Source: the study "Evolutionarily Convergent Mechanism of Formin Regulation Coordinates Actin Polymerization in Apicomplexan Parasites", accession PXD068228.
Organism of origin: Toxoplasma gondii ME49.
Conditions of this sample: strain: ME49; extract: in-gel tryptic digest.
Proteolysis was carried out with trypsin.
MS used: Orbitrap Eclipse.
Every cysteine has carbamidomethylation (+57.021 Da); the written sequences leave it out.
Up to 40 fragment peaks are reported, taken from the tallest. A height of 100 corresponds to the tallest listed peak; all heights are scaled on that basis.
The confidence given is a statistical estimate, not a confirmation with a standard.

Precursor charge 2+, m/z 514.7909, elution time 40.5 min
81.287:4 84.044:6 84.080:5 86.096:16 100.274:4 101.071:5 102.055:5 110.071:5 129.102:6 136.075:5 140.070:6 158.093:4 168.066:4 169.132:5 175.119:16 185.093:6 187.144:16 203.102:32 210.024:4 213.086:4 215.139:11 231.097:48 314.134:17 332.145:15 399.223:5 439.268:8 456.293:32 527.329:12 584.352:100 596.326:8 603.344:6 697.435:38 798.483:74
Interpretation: TETLGAPALR (99%)
PTMs: none; Precursor error: +1.0 ppm; Explained intensity: 86%; Bond coverage: 6 of 9; From protein: DNA topoisomerase I (TGME49_234360, S8F040); Organism: Toxoplasma gondii; Neutral mass: 1027.567 Da; Order taken from the database: T1-E2, P7-L9
Labelled peaks: 584.352 = y6, 798.483 = y8, 231.097 = b2, 697.435 = y7, 456.293 = y4, 203.102 = a2, 314.134 = b3-H2O, 187.144 = int. TL-CO, 86.096 = Imm-L/I, 175.119 = y1, 332.145 = b3, 527.329 = y5, 215.139 = int. TL, 439.268 = y4-NH3, 84.044 = Imm-E-H2O, 102.055 = Imm-E, 213.086 = b2-H2O, 158.093 = y1-NH3